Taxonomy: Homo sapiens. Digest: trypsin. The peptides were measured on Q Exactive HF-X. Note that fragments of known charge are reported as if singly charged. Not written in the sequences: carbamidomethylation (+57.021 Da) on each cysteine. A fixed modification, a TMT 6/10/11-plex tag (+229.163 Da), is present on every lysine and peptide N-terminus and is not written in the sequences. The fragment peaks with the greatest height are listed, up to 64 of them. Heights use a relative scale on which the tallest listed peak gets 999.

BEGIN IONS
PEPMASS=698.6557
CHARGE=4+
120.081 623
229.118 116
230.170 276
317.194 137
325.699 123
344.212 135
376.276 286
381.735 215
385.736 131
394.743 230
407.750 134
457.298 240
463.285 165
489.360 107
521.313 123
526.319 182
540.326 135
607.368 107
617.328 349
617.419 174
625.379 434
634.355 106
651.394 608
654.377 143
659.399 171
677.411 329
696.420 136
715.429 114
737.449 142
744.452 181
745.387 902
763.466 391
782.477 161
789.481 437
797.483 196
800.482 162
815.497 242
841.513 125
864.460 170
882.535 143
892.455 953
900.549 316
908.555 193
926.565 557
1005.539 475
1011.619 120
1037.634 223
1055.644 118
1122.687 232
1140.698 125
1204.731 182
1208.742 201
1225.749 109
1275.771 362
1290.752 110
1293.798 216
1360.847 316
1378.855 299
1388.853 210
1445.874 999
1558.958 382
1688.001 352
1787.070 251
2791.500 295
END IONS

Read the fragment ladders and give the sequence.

Precursor: m/z 698.6557; charge: 4+; neutral mass: 2790.594 Da.

Starting from water plus a proton (19.018), the y series reads from the C-terminus:
y1 376.276: +357.258 = K(+229.16)
y2 489.360: +113.084 = L/I
y3 617.419: +128.059 = Q
y? 1204.731: +587.312 = an unassigned stretch
y? 1275.771: +71.040 = A
y? 1388.853: +113.082 = L/I
y? 1445.874: +57.021 = G
y? 1558.958: +113.084 = L/I
y? 1688.001: +129.043 = E
y? 1787.070: +99.069 = V
Delta mass, final y ion to intact peptide (MH+): 1004.53 = an unassigned stretch

Start at 1.007 (a proton) and follow the b series from the N-terminus:
b1 344.212: +343.205 = N with the terminal +229.16
b2 457.298: +113.086 = L/I
b3 617.328: +160.030 = C(+57.02)
b4 745.387: +128.059 = Q
b5 892.455: +147.068 = F
b6 1005.539: +113.084 = L/I

Sequence with mass gaps: NLCQFLVELGLA[587.312 Da]QLK. L = Leu or Ile.

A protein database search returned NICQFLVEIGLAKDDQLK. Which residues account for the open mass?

- K(+229.16)DD: calculated 587.312, observed 587.312
The peptide's calculated mass is 2790.592 Da.

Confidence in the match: 0.99
Fragment assignments:
- 120.081: Imm-F
- 229.118: int. VE
- 230.170: intact tag
- 344.212: b(1)
- 376.276: y(1)
- 457.298: b(2)
- 489.360: y(2)
- 617.328: b(3)
- 617.419: y(3)
- 745.387: b(4)
- 864.460: a(5)
- 892.455: b(5)
- 1005.539: b(6)
- 1204.731: y(6)
- 1275.771: y(7)
- 1388.853: y(8)
- 1445.874: y(9)
- 1558.958: y(10)
- 1688.001: y(11)
- 1787.070: y(12)